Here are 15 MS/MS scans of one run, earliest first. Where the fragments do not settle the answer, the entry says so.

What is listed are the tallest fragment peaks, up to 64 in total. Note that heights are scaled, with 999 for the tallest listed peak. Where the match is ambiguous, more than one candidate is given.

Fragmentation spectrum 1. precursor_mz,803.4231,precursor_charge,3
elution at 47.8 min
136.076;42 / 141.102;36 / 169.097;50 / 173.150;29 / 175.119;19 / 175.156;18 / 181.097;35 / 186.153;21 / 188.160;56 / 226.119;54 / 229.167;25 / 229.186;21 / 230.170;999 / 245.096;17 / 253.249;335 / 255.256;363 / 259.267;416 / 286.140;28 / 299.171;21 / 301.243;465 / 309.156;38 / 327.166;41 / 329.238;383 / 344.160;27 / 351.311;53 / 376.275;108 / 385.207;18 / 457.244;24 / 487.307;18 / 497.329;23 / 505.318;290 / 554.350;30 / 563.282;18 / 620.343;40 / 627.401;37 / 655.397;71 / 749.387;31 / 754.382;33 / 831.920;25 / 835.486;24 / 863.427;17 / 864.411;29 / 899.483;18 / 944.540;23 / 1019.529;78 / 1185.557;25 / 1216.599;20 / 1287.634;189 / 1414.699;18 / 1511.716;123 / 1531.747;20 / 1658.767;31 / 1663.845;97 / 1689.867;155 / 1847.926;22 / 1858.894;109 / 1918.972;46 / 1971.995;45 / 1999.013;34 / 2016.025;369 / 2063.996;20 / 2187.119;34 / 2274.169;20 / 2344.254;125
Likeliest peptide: (+229.16)-VPAGTPM(+15.99)YLVNRDEN(+0.98)EK(+229.16)
Confidence: confident, 98%
Ion assignments: y1 = 376.275, y2 = 505.318, y3 = 620.343, y4 = 749.387, y5 = 864.411, b1 = 329.238, b3 = 497.329, b4 = 554.350, b5 = 655.397, b7 = 899.483, y2-H2O = 487.307, y8-NH3 = 1216.599, y12-CH4SO = 1689.867, y14-CH4SO = 1847.926, y15-CH4SO = 1918.972, y16-CH4SO = 2016.025, b7-CH4SO = 835.486, a1 = 301.243, a5 = 627.401, internal PAG = 226.119, internal PAGT = 327.166, imm(Y) = 136.076, cleaved tag = 230.170

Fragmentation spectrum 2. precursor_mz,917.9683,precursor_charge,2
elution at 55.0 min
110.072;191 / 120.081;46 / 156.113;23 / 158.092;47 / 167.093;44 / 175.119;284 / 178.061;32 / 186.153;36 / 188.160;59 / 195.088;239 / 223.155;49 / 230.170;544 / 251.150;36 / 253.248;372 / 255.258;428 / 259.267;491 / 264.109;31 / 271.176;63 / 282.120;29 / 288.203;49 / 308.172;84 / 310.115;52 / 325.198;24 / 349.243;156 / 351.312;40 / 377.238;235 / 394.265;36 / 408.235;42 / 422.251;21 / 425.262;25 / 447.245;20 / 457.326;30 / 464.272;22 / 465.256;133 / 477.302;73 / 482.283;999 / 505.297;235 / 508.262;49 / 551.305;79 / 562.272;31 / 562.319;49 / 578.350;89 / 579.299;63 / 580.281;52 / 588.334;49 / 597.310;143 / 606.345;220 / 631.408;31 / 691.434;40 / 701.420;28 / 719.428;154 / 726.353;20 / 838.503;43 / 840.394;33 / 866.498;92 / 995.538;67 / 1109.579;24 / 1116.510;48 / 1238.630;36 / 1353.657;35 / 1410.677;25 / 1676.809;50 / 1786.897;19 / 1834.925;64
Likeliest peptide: (+229.16)-FQTLFENEN(+0.98)GHIR
Confidence: confident, 99%
Ion assignments: y1 = 175.119, y2 = 288.203, y3 = 425.262, y4 = 482.283, y5 = 597.310, y6 = 726.353, y7 = 840.394, y9 = 1116.510, b1 = 377.238, b2 = 505.297, b3 = 606.345, b4 = 719.428, b5 = 866.498, b6 = 995.538, b7 = 1109.579, b8 = 1238.630, b9 = 1353.657, b10 = 1410.677, y1-NH3 = 158.092, y2-NH3 = 271.176, y3-NH3 = 408.235, y4-H2O = 464.272, y4-NH3 = 465.256, y5-NH3 = 580.281, b3-H2O = 588.334, b4-H2O = 701.420, a1 = 349.243, a2 = 477.302, a3 = 578.350, a4 = 691.434, a5 = 838.503, parent = 1834.925, internal GH-CO = 167.093, internal GH = 195.088, internal HI-CO = 223.155, internal HI = 251.150, internal GHI = 308.172, internal N(+0.98)GH = 310.115, imm(H) = 110.072, imm(F) = 120.081, cleaved tag = 230.170

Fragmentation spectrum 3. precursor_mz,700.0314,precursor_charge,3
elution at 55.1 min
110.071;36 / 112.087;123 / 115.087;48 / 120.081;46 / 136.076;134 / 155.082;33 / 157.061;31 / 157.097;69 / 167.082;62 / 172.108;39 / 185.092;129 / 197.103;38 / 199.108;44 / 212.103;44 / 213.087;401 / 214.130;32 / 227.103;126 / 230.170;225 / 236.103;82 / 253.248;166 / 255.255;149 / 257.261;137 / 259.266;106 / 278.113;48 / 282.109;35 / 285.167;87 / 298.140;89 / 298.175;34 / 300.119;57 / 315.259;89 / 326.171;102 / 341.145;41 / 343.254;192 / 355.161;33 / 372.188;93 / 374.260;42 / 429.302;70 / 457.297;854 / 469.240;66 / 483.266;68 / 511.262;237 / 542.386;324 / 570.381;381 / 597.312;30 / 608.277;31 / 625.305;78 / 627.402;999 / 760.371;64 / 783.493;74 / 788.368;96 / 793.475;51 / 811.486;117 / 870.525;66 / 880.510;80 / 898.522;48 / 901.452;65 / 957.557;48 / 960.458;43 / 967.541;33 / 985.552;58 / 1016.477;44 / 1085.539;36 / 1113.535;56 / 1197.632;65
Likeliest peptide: no confident match

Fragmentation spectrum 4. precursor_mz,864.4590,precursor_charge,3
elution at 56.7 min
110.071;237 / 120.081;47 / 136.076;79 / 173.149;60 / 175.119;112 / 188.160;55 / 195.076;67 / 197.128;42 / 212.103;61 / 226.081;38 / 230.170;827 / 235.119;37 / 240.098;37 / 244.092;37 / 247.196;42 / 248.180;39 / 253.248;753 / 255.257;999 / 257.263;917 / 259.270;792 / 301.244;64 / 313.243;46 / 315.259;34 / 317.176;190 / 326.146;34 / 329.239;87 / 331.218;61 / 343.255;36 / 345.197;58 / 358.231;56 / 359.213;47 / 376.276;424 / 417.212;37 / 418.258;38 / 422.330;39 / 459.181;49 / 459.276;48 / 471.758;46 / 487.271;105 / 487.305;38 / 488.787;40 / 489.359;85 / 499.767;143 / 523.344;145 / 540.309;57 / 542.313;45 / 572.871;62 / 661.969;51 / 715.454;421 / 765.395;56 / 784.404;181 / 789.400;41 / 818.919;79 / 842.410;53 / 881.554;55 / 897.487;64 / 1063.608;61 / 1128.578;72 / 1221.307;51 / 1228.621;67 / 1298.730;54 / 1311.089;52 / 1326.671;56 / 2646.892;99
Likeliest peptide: (+229.16)-VES(-18.01)EAGLTETWNPNHPELK(+229.16)
Confidence: doubtful, 20%
Runners-up: (+229.16)-VE(-18.01)SEAGLTETWNPNHPELK(+229.16) - doubtful, 10%; (+229.16)-VESE(-18.01)AGLTETWNPNHPELK(+229.16) - doubtful, 10%
These differ only in where the modification sits.
Ion assignments for the leading candidate: y1 = 376.276, y2 = 489.359, y4 = 715.454, y4(2+) = 358.231, y7 = 1063.608, b1 = 329.239, b6 = 784.404, b7 = 897.487, b10 = 1228.621, a1 = 301.244, imm(H) = 110.071, cleaved tag = 230.170

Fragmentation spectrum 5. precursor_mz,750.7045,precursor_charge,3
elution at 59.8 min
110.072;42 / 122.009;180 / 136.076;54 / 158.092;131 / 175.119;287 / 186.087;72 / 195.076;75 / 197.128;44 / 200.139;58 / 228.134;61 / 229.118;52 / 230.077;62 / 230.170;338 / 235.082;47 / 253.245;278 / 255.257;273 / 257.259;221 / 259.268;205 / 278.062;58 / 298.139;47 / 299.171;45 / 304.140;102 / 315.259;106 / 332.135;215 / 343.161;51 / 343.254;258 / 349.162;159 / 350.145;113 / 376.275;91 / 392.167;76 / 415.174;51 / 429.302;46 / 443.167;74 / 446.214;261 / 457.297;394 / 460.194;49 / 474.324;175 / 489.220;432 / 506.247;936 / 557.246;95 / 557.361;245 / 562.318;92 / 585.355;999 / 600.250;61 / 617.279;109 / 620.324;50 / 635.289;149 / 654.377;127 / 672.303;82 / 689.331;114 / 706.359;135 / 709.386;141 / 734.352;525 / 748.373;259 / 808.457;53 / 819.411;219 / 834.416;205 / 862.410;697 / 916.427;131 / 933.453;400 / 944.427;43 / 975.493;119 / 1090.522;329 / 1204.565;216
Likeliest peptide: [+229.1629]-LNQC[+45.9877]QLDNINALEPD[-18.0106]HR
Confidence: tentative, 40%
Ion assignments: y1 = 175.119, y4 = 506.247, y5 = 635.289, y6 = 748.373, y7 = 819.411, y8 = 933.453, b1 = 343.254, b2 = 457.297, b3 = 585.355, b4 = 734.352, b5 = 862.410, b6 = 975.493, b7 = 1090.522, b8 = 1204.565, y1-NH3 = 158.092, y3-NH3 = 392.167, y4-NH3 = 489.220, y5-H2O = 617.279, y8-NH3 = 916.427, a1 = 315.259, a2 = 429.302, a3 = 557.361, a4 = 706.359, a5 = 834.416, internal NA = 186.087, internal PD[-18.0106] = 195.076, internal NI-CO = 200.139, internal NI = 228.134, internal LD = 229.118, internal DN = 230.077, internal D[-18.0106]H = 235.082, internal QC[+45.9877] = 278.062, internal INA = 299.171, internal PD[-18.0106]H = 332.135, internal LDN = 343.161, imm(H) = 110.072, cleaved tag = 230.170

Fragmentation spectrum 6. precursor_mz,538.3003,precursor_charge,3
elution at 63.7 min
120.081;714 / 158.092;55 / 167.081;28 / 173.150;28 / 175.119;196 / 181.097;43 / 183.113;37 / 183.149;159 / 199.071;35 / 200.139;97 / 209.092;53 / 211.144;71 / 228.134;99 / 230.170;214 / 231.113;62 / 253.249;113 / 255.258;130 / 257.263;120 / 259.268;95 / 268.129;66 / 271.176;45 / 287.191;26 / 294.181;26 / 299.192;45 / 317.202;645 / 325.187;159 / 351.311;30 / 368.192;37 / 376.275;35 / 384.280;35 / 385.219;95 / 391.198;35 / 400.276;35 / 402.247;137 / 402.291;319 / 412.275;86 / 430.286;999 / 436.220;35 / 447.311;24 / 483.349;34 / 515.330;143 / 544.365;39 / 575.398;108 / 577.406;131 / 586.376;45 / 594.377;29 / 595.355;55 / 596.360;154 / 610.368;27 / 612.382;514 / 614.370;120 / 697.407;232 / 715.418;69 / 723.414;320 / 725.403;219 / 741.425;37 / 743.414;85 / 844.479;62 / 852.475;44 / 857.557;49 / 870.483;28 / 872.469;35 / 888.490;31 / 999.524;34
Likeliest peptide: (+229.16)-SLPSEFE(-18.01)PINLR
Confidence: tentative, 50%
Runners-up: (+229.16)-SLPSE(-18.01)FEPINLR - doubtful, 25%
These differ only in where the modification sits.
Ion assignments for the leading candidate: y1 = 175.119, y3 = 402.247, y4 = 515.330, y5 = 612.382, y6 = 723.414, y7 = 870.483, y8 = 999.524, b1 = 317.202, b2 = 430.286, b4 = 614.370, b5 = 743.414, y1-NH3 = 158.092, y2-NH3 = 271.176, y3-NH3 = 385.219, y5-NH3 = 595.355, y7-H2O = 852.475, b2-H2O = 412.275, b4-H2O = 596.360, b5-H2O = 725.403, b6-H2O = 872.469, a2 = 402.291, a4 = 586.376, a5 = 715.418, internal E(-18.01)P-CO = 181.097, internal LP-CO = 183.149, internal IN-CO = 200.139, internal E(-18.01)P = 209.092, internal LP = 211.144, internal IN = 228.134, internal PIN = 325.187, internal E(-18.01)PIN = 436.220, imm(F) = 120.081, cleaved tag = 230.170

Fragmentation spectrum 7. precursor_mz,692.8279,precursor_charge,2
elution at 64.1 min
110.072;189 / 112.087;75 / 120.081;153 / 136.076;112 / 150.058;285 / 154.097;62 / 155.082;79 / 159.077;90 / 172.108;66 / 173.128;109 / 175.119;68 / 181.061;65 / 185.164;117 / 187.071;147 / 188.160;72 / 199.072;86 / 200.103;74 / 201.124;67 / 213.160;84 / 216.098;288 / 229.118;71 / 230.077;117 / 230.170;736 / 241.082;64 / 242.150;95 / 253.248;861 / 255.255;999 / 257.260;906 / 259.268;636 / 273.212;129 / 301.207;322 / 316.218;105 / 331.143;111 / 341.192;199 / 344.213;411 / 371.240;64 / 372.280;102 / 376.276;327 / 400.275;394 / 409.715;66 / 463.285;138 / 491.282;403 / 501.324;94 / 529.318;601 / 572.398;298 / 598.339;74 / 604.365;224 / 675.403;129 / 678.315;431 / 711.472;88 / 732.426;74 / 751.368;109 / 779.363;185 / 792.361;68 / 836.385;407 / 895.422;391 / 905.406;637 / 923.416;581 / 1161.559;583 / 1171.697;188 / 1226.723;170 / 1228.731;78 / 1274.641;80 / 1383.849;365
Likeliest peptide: [+229.1629]-AVEC[+45.9877]TGSIQAM
Confidence: fairly confident, 90%
Ion assignments: y1 = 150.058, b1 = 301.207, b2 = 400.275, b3 = 529.318, b4 = 678.315, b5 = 779.363, b6 = 836.385, b7 = 923.416, y3-H2O = 331.143, b7-H2O = 905.406, a1 = 273.212, a2 = 372.280, a3 = 501.324, a5 = 751.368, a7 = 895.422, cleaved tag = 230.170

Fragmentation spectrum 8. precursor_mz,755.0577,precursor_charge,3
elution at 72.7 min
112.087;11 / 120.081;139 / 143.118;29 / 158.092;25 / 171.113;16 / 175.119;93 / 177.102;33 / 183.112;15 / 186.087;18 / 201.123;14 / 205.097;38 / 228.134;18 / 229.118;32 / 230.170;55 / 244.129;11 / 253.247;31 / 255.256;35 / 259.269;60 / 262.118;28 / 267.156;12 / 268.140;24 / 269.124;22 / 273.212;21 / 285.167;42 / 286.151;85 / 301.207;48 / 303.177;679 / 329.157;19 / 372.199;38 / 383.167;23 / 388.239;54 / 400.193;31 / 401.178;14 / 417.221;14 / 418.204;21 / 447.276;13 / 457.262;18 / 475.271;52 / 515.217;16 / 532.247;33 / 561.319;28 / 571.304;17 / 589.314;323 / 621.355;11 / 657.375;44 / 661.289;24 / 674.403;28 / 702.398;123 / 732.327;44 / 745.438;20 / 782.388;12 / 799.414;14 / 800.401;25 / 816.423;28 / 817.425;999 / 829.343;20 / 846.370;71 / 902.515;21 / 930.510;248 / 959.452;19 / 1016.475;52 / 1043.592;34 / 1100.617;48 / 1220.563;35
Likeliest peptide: (+229.16)-ASSNLDLLGFGINAENN(+0.98)QR
Confidence: confident, 99%
Ion assignments: y1 = 175.119, y2 = 303.177, y3 = 418.204, y4 = 532.247, y5 = 661.289, y6 = 732.327, y7 = 846.370, y8 = 959.452, y9 = 1016.475, y11 = 1220.563, b1 = 301.207, b2 = 388.239, b3 = 475.271, b4 = 589.314, b5 = 702.398, b6 = 817.425, b7 = 930.510, b8 = 1043.592, b9 = 1100.617, y1-NH3 = 158.092, y2-H2O = 285.167, y2-NH3 = 286.151, y3-H2O = 400.193, y3-NH3 = 401.178, y4-NH3 = 515.217, y7-NH3 = 829.343, b3-H2O = 457.262, b4-H2O = 571.304, b6-H2O = 799.414, b6-NH3 = 800.401, a1 = 273.212, a3 = 447.276, a4 = 561.319, a5 = 674.403, a7 = 902.515, internal LG-CO = 143.118, internal LG = 171.113, internal GF-CO = 177.102, internal NA = 186.087, internal LD-CO = 201.123, internal GF = 205.097, internal NL = 228.134, internal LD = 229.118, internal GFG = 262.118, imm(R-NH3) = 112.087, imm(F) = 120.081, cleaved tag = 230.170

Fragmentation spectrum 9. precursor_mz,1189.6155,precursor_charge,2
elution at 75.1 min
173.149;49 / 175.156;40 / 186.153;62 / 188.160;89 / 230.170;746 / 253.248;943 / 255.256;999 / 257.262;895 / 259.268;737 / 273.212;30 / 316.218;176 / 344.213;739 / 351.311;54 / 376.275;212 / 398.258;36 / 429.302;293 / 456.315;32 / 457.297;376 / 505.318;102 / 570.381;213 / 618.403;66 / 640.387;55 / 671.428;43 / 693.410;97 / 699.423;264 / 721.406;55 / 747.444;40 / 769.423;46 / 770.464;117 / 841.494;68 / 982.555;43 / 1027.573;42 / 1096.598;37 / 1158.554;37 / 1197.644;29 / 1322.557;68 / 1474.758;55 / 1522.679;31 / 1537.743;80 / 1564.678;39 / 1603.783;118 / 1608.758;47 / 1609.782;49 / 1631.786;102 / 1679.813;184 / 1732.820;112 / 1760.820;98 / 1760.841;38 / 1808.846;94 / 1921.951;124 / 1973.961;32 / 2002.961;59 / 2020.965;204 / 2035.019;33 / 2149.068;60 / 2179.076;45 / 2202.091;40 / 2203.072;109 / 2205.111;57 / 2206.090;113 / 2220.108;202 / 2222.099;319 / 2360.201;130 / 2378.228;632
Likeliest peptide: (+229.16)-NILEAAFNTNYEEIEK(+229.16) and a sodium ion in place of a proton (+21.982 Da), position not fixed by the fragments
Confidence: fairly confident, 90%
Ion assignments: y1 = 376.275, y2 = 505.318, y3 = 618.403, y4 = 747.444, y10 = 1537.743, y11 = 1608.758, y12 = 1679.813, y13 = 1808.846, y14 = 1921.951, y15 = 2035.019, b1 = 344.213, b2 = 457.297, b3 = 570.381, b4 = 699.423, b5 = 770.464, b6 = 841.494, b12 = 1631.786, b13 = 1760.820, b15 = 2002.961, y7-NH3 = 1158.554, a1 = 316.218, a2 = 429.302, a4 = 671.428, a12 = 1603.783, parent = 2378.228, cleaved tag = 230.170

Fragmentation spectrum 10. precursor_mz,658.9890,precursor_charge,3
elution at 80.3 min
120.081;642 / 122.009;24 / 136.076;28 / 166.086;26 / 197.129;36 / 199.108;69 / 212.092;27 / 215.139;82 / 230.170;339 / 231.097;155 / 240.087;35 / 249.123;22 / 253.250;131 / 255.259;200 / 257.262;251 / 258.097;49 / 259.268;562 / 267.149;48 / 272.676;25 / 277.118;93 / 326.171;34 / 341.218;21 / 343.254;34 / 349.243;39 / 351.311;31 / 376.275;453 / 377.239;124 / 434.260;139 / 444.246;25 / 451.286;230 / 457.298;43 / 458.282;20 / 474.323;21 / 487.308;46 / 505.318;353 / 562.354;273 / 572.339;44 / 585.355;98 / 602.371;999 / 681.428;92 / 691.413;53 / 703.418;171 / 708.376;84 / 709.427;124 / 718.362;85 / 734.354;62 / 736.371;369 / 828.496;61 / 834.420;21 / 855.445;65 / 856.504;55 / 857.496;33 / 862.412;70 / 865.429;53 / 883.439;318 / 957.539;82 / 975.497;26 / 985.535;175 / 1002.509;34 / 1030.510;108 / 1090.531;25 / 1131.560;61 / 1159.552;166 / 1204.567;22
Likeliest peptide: [+229.1629]-LNQC[+45.9877]QLDNINALEPD
Confidence: fairly confident, 85%
Ion assignments: y2 = 231.097, b1 = 343.254, b2 = 457.298, b3 = 585.355, b4 = 734.354, b5 = 862.412, b6 = 975.497, b7 = 1090.531, b8 = 1204.567, a5 = 834.420, cleaved tag = 230.170

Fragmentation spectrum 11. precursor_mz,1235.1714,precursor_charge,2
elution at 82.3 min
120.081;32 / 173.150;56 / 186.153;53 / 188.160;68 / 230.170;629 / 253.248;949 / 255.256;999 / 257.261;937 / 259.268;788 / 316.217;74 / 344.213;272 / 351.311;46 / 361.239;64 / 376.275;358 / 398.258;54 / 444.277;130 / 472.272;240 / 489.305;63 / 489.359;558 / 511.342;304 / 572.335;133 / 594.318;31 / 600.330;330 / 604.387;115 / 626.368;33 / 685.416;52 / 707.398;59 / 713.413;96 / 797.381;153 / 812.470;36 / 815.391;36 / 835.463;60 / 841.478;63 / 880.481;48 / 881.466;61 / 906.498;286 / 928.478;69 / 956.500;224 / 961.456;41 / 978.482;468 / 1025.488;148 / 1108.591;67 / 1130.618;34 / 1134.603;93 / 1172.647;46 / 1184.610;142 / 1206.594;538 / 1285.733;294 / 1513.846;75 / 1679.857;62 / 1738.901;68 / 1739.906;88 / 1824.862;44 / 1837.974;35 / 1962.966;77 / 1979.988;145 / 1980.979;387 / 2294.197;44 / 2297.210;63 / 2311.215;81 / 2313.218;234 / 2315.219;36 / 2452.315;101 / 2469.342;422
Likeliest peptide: (+229.16)-NQQLQDLDLFVNSVDLK(+229.16), carrying a sodium ion in place of a proton (+21.982 Da) at an undetermined site
Confidence: tentative, 45%
Runners-up: (+229.16)-NQQLQDLDIFVNSVDIK(+229.16) with a sodium ion in place of a proton (+21.982 Da); the site is not settled - tentative, 45%
Leucine and isoleucine cannot be told apart here.
Ion assignments for the leading candidate: y1 = 376.275, y2 = 489.359, y3 = 626.368, y5 = 812.470, y8 = 1172.647, y9 = 1285.733, y11 = 1513.846, b1 = 344.213, b2 = 472.272, b3 = 600.330, b4 = 713.413, b5 = 841.478, b6 = 956.500, b8 = 1184.610, b15 = 1980.979, y13-NH3 = 1739.906, b15-H2O = 1962.966, a1 = 316.217, a2 = 444.277, a3 = 572.335, a4 = 685.416, parent = 2469.342, imm(F) = 120.081, cleaved tag = 230.170

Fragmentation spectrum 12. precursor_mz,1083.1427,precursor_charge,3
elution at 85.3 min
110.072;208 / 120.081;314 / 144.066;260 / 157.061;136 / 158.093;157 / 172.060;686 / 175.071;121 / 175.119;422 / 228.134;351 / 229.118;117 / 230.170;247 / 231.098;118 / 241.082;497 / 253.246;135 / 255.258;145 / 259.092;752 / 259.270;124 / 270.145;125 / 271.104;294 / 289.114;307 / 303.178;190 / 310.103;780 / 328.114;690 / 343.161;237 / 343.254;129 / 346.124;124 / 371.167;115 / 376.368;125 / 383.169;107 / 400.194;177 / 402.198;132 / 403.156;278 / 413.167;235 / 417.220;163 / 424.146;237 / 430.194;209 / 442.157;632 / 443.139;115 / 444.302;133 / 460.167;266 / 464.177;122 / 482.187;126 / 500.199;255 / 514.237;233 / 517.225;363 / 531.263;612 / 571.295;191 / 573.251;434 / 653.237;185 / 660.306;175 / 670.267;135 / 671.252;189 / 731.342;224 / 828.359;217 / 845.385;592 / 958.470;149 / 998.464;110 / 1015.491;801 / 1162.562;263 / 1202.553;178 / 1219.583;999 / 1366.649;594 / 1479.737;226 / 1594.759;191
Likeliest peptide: [+229.1629]-LTWSNEDGTGTM[+15.9949]DIHEGDVC[+45.9877]SLGEGSVF
Confidence: doubtful, 30%
Runners-up: [+229.1629]-LTW[+15.9949]SNEDGTGTMDIHEGDVC[+45.9877]SLGEGSVF - doubtful, 5%; [+229.1629]-LTWSNEDGTGTMDIH[+15.9949]EGDVC[+45.9877]SLGEGSVF - doubtful, 5%
These differ only in where the modification sits.
Ion assignments for the leading candidate: b1 = 343.254, b2 = 444.302, imm(H) = 110.072, imm(F) = 120.081, cleaved tag = 230.170

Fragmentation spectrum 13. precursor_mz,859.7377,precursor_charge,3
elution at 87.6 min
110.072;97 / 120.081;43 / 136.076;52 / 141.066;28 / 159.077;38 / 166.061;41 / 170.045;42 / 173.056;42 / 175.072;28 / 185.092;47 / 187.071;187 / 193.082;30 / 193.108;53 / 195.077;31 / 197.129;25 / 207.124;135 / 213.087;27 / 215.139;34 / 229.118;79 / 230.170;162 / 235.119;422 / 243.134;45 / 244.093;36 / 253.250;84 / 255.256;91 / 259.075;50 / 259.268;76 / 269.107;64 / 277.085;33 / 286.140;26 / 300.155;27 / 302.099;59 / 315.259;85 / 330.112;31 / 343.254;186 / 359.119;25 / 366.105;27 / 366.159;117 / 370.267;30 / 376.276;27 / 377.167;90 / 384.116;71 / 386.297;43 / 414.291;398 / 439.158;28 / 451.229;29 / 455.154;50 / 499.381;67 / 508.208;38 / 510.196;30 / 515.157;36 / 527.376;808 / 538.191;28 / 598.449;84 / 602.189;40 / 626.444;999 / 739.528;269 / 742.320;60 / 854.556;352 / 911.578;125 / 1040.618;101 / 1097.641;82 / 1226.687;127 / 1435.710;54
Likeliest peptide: [+229.1629]-IALVIDGEGELEM[+15.9949]AC[+45.9877]PHMPSSS
Confidence: fairly confident, 90%
Ion assignments: y2 = 193.082, y4 = 377.167, y5 = 508.208, y7 = 742.320, b1 = 343.254, b2 = 414.291, b3 = 527.376, b4 = 626.444, b5 = 739.528, b6 = 854.556, b7 = 911.578, b8 = 1040.618, b9 = 1097.641, b10 = 1226.687, y2-H2O = 175.072, a1 = 315.259, a2 = 386.297, a3 = 499.381, a4 = 598.449, internal GE-CO = 159.077, internal DG = 173.056, internal PS = 185.092, internal GE = 187.071, internal PH-CO = 207.124, internal EL-CO = 215.139, internal ID = 229.118, internal PH = 235.119, internal EL = 243.134, internal GEG = 244.093, internal EM[+15.9949]-H2O = 259.075, internal HM = 269.107, internal EM[+15.9949] = 277.085, internal IDG = 286.140, internal GEL = 300.155, internal DGE = 302.099, internal DGEG = 359.119, internal PHM = 366.159, internal C[+45.9877]PH = 384.116, internal AC[+45.9877]PH = 455.154, internal C[+45.9877]PHM = 515.157, imm(H) = 110.072, cleaved tag = 230.170

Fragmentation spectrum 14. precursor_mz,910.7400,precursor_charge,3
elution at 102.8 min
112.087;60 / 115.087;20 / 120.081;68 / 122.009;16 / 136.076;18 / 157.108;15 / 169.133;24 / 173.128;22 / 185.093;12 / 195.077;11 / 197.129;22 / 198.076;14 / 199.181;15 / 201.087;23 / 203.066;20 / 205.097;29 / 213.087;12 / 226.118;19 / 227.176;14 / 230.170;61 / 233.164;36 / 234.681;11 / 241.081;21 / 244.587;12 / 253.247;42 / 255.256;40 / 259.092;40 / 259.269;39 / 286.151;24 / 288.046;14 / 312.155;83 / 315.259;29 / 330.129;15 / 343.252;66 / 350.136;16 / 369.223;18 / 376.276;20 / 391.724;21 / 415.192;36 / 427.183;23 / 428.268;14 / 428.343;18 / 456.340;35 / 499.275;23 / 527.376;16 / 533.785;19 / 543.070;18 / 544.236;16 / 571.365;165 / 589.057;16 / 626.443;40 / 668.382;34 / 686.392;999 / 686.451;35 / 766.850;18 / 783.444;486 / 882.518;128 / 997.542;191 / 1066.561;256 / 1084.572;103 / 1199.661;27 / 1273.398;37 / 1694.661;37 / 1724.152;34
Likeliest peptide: [+229.1629]-LLDDPVDSIIFGC[+45.9877]SSC[+45.9877]AEEEE[-18.0106]R
Confidence: doubtful, 25%
Runners-up: [+229.1629]-LLDDPVDSIIFGC[+45.9877]SSC[+45.9877]AEEE[-18.0106]ER - doubtful, 5%
These differ only in where the modification sits.
Ion assignments for the leading candidate: y2 = 286.151, y3 = 415.192, y4 = 544.236, y11 = 1273.398, b1 = 343.252, b2 = 456.340, b3 = 571.365, b4 = 686.392, b5 = 783.444, b6 = 882.518, b7 = 997.542, b8 = 1084.572, y1-H2O = 157.108, b4-H2O = 668.382, b8-H2O = 1066.561, a1 = 315.259, a2 = 428.343, internal PV-CO = 169.133, internal DP-CO = 185.093, internal PV = 197.129, internal II-CO = 199.181, internal AE = 201.087, internal DS = 203.066, internal FG = 205.097, internal DP = 213.087, internal II = 227.176, internal EE[-18.0106] = 241.081, internal EE = 259.092, internal DPV = 312.155, internal AEE = 330.129, internal DDPV = 427.183, imm(R-NH3) = 112.087, imm(F) = 120.081, cleaved tag = 230.170

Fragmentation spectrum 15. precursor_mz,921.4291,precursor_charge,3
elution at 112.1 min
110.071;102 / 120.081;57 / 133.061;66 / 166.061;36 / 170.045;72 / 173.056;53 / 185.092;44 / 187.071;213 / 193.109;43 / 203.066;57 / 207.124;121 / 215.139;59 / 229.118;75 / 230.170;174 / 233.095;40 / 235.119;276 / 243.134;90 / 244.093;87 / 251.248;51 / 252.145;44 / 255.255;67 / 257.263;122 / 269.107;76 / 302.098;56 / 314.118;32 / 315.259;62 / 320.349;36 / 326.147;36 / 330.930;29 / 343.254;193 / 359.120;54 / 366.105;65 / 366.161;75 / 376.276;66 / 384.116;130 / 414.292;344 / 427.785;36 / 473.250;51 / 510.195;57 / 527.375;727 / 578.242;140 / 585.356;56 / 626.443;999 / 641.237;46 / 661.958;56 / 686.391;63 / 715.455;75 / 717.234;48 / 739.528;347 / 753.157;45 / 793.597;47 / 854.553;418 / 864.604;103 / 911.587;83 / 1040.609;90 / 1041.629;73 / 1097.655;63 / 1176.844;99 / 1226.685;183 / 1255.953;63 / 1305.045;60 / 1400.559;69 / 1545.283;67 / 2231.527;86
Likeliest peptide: [+229.1629]-IALVIDGEGELEMAC[+45.9877]PHMPSSSSN
Confidence: fairly confident, 90%
Ion assignments: y1 = 133.061, y6 = 578.242, b1 = 343.254, b2 = 414.292, b3 = 527.375, b4 = 626.443, b5 = 739.528, b6 = 854.553, b10 = 1226.685, y2-NH3 = 203.066, a1 = 315.259, internal DG = 173.056, internal PS = 185.092, internal GE = 187.071, internal PH-CO = 207.124, internal EL-CO = 215.139, internal ID = 229.118, internal PH = 235.119, internal EL = 243.134, internal GEG = 244.093, internal HM = 269.107, internal DGE = 302.098, internal DGEG = 359.120, internal PHM = 366.161, internal C[+45.9877]PH = 384.116, imm(H) = 110.071, cleaved tag = 230.170

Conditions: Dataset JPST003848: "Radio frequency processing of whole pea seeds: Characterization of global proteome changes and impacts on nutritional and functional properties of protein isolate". The sample was taken from Lathyrus oleraceus subsp. oleraceus. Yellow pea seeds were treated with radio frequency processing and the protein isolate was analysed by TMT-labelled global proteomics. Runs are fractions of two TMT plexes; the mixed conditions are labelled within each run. Sample details: material: seed protein isolate. Digested with trypsin. Instrument of acquisition: Q Exactive.